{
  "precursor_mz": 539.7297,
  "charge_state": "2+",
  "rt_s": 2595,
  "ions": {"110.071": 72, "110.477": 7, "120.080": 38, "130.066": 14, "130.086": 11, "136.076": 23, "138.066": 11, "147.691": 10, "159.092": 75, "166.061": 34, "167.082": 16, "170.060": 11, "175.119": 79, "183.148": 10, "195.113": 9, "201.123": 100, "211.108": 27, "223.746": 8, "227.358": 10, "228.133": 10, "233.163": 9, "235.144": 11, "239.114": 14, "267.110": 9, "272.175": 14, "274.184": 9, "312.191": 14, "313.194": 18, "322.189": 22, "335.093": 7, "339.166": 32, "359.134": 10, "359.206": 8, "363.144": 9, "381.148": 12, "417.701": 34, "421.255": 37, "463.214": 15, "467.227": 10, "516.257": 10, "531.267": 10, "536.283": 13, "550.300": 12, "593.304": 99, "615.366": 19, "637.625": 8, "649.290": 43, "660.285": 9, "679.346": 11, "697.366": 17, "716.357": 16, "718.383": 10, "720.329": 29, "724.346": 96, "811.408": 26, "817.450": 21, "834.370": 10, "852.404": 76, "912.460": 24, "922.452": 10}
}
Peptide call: GDWAWC(cam)QR, 0.95
Mods: carbamidomethylation on C6 | Share of listed intensity explained: 17% | Bond coverage: 4 of 7 | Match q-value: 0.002 | Measured neutral mass: 1077.445 Da
Fragment assignments: 159.092 is imm W | 175.119 is y1 | 359.134 is b3 | 463.214 is y3 | 649.290 is y4 | 720.329 is y5

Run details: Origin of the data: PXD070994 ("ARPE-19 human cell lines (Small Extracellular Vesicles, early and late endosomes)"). Organism: Homo sapiens. Experimental condition: strain: ARPE-19; material: late endosomes; genotype: wild type. Proteins were proteolysed with trypsin. Mass spectrometer used: Q Exactive HF.